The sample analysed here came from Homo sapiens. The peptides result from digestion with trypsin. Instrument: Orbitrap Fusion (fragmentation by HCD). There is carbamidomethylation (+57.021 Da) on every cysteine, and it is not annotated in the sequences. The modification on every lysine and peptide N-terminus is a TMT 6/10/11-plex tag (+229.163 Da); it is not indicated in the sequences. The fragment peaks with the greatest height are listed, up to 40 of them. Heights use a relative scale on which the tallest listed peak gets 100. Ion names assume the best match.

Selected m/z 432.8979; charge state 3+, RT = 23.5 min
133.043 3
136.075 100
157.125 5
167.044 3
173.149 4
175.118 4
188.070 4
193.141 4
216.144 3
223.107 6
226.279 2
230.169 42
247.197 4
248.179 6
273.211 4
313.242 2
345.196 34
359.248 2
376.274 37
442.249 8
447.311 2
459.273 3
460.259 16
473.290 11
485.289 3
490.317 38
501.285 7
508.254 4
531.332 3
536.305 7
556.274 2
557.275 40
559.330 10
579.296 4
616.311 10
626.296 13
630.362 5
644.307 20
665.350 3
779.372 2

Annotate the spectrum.
376.274 y1 +K; 490.317 y2 +N; 345.196 b1 +D; 442.249 b2 +P; 557.275 b3 +D; 644.307 b4 +S; 359.248 y1-NH3; 473.290 y2-NH3; 626.296 b4-H2O; 616.311 a4; 136.075 immonium Y; 230.169 whole tag

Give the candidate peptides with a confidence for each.
DPDSYNK
P(correct): 0.99

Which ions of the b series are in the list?
b1, b2, b3 and b4.

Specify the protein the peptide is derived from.
Transcriptional enhancer factor TEF-1 (TEAD1, P28347), residues 230 to 236.

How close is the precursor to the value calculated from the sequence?
A theoretical m/z of 432.8994 puts the error at -3.4 ppm.